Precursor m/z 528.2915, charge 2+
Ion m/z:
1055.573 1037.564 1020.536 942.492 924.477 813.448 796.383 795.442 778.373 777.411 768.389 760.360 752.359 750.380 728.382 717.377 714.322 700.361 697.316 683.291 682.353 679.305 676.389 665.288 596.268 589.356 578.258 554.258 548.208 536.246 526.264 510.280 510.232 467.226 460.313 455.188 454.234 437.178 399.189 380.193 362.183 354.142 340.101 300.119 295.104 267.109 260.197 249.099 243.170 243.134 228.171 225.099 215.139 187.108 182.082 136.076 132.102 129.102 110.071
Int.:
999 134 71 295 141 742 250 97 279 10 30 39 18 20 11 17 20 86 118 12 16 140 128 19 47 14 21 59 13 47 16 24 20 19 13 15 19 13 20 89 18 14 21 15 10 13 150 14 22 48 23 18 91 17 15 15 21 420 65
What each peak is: 132.10 (y1+ +I) | 260.20 (y2+ +K) | 460.31 (y4+ +TV) | 589.36 (y5+ +E) | 676.39 (y6+ +S) | 813.45 (y7+ +H) | 942.49 (y8+ +E) | 243.13 (b2+ +LE) | 380.19 (b3+ +H) | 467.23 (b4+ +S) | 596.27 (b5+ +E) | 697.32 (b6+ +T) | 796.38 (b7+ +V) | 924.48 (b8+ +K) | 243.17 (y2-NH3+) | 795.44 (y7-H2O+) | 362.18 (b3-H2O+) | 578.26 (b5-H2O+) | 679.31 (b6-H2O+) | 778.37 (b7-H2O+) | 454.23 (b8-NH3++) | 215.14 (a2+) | 768.39 (a7+) | 1055.57 (precursor+) | 225.10 (HS internal) | 228.17 (VK internal) | 249.10 (EH-H2O internal) | 267.11 (EH internal) | 354.14 (EHS internal) | 455.19 (HSET internal) | 110.07 (immonium H)
Best hit: LEHSETVKI
Certainty: high
Modified residues: none | Formula: C46H78N12O16 | Error: +2.4 ppm | Share of listed intensity explained: 77% | Cleavages seen: 8 of 8 | From protein: Thioredoxin domain-containing protein 5 (TXNDC5, Q8NBS9) | Residues: 234-242 | Protein's organism: Homo sapiens | Neutral mass: 1054.568 Da | Order taken from the database: none

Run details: Biological source: Homo sapiens. Protease: none. Instrument for these spectra: Orbitrap Ascend.